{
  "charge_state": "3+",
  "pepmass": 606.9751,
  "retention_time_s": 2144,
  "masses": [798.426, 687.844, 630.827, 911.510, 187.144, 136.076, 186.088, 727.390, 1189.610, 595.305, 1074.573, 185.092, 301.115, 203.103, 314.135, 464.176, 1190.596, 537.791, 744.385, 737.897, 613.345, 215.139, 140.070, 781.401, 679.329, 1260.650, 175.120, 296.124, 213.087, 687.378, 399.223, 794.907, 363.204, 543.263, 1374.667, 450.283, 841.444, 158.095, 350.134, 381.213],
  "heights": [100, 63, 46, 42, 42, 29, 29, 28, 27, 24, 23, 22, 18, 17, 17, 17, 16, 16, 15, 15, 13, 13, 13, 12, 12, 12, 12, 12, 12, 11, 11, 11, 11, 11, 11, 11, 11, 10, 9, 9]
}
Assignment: ETTINADYIANYFKR (0.99)
PTMs: none; Chemical formula: C82H123N21O26; Error: +4.8 ppm; Explained intensity: 83%; Bond coverage: 12 of 14; Protein's organism: Cellulophaga lytica; Residues the ladder does not order: E1-T2, F13-K14
Annotated peaks:
  175.12 y_1
  450.28 y_3
  613.35 y_4
  727.39 y_5
  798.43 y_6
  911.51 y_7
  1074.57 y_8
  537.79 y_8^2+
  1189.61 y_9
  595.31 y_9^2+
  1260.65 y_10
  630.83 y_10^2+
  1374.67 y_11
  687.84 y_11^2+
  744.39 y_12^2+
  794.91 y_13^2+
  158.10 y_1-NH3
  781.40 y_6-NH3
  679.33 y_11-NH3^2+
  213.09 b_2-H2O
  314.14 b_3-H2O
  203.10 a_2
  186.09 int(NA)
  187.14 int(TI-CO)
  215.14 int(TI)
  301.12 int(NAD)
  350.13 int(ADY)
  464.18 int(NADY)
  136.08 Imm-Y

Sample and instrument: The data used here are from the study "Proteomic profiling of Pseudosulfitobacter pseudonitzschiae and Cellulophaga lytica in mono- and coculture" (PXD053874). The study's record names Cellulophaga lytica and Pseudosulfitobacter pseudonitzschiae. Recorded for this sample: material: cells from agar colonies; medium: RMAR agar (1.2% agar). Proteins were subjected to digestion with trypsin. For these measurements the instrument was Orbitrap Exploris 480 and fragmentation was done by HCD.